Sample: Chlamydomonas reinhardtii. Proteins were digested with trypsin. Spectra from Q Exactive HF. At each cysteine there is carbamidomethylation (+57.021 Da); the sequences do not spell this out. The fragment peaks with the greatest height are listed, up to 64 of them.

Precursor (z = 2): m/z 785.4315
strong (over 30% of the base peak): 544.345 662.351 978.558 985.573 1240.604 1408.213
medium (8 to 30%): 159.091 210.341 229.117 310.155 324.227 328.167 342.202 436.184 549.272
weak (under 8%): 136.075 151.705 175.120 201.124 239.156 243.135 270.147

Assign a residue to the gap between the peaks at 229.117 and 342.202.
The gap is 113.085, which matches leucine or isoleucine (L/I), residue mass 113.084.

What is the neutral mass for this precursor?
1568.848 Da, where the mass equals 2 times (m/z − 1.00728).

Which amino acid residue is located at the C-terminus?
Lysine, written K.

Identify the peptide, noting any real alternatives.
VELENPLILICEK, 99%

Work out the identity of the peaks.
a_2 201.124
b_2 229.117
int(PLI) 324.227
b_3 342.202
y_3 436.184
y_4 549.272
y_5 662.351
y_8 985.573

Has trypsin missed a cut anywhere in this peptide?
No site was missed.

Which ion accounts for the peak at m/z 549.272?
What appears at m/z 549.272 is y_4, namely the last 4 residues (ICEK), charge 1+.

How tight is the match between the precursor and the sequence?
From the calculated m/z, 785.4315, an error of 0.0 ppm follows.

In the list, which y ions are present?
y3, y4, y5 and y8.